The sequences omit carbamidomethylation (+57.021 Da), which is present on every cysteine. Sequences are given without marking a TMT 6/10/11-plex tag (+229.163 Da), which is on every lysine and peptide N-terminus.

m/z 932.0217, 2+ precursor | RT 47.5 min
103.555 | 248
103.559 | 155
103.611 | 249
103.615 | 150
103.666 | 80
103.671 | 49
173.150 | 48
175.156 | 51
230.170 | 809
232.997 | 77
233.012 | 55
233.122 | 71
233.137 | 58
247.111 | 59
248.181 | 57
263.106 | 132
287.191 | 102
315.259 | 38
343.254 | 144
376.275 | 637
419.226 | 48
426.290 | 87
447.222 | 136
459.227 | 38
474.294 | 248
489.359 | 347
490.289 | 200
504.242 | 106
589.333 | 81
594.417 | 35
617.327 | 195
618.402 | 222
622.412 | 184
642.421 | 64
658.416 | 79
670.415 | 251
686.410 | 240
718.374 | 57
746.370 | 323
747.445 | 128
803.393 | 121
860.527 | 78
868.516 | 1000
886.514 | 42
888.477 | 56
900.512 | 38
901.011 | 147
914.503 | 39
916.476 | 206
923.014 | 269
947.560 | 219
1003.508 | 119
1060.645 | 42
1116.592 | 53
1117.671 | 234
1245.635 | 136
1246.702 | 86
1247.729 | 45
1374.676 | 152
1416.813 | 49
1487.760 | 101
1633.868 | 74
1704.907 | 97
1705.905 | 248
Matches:
- GCGLEGLSLEELK (0.99)
Modified residues: only the fixed ones
Chemical formula: C75[13C]8H141N17[15N]2O26S
Monoisotopic mass: 1862.0225 Da
Precursor error: +3.4 ppm
Cleavages seen: 12 of 12
Taxon: Oceanidesulfovibrio marinus
Neutral mass: 1862.029 Da
Residues whose order the peaks leave open: none
Ion assignments: cleaved tag at 230.170, b1 at 287.191, y1 at 376.275, a2 at 419.226, b2 at 447.222, y2 at 489.359, b3 at 504.242, a4 at 589.333, b4 at 617.327, y3 at 618.402, a5 at 718.374, b5 at 746.370, y4 at 747.445, b6 at 803.393, y5 at 860.527, a7 at 888.477, b7 at 916.476, precursor-H2O 2+ at 923.014, y6 at 947.560, b8 at 1003.508, y7 at 1060.645, b9 at 1116.592, y8 at 1117.671, b10 at 1245.635, y9 at 1246.702, b11 at 1374.676, y11 at 1416.813, b12 at 1487.760

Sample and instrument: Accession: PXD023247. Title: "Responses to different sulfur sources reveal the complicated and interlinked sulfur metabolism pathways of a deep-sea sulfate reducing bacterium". Sample origin: Oceanidesulfovibrio marinus. The sample: run type: fraction series; strain: CS1; material: cells. Digestion: trypsin. Mass spectrometer: Q Exactive Plus. Fragmentation method: HCD.